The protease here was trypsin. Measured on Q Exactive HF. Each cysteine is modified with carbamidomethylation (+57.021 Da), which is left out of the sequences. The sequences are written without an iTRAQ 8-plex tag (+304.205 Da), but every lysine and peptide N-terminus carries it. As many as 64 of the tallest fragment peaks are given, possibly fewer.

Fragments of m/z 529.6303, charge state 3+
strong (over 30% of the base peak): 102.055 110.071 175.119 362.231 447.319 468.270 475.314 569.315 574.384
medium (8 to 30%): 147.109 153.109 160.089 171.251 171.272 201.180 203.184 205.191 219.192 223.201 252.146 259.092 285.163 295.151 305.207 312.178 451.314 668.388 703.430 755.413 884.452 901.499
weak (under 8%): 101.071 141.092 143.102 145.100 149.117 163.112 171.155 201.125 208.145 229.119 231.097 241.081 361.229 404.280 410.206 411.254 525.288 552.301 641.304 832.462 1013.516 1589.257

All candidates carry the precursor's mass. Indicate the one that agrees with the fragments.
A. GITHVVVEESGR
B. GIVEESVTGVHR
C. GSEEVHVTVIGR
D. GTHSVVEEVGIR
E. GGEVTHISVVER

B. In terms of matched b and y ions, the counts are 4 for A, 15 for B, 2 for C, 2 for D and 2 for E.

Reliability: high, 99%
Ion assignments: 362.231 = b1; 475.314 = b2; 569.315 = y5; 102.055 = E immonium; 110.071 = H immonium; 574.384 = b3; 175.119 = y1; 468.270 = y4; 447.319 = a2; 703.430 = b4; 755.413 = y7; 295.151 = y2-NH3; 668.388 = y6; 884.452 = y8; 901.499 = b6-H2O; 259.092 = int EE; 312.178 = y2; 285.163 = y5²⁺; 241.081 = int EE-H2O; 201.125 = int VT; 832.462 = b5; 411.254 = y3; 1013.516 = y9; 229.119 = int VE; 231.097 = int EE-CO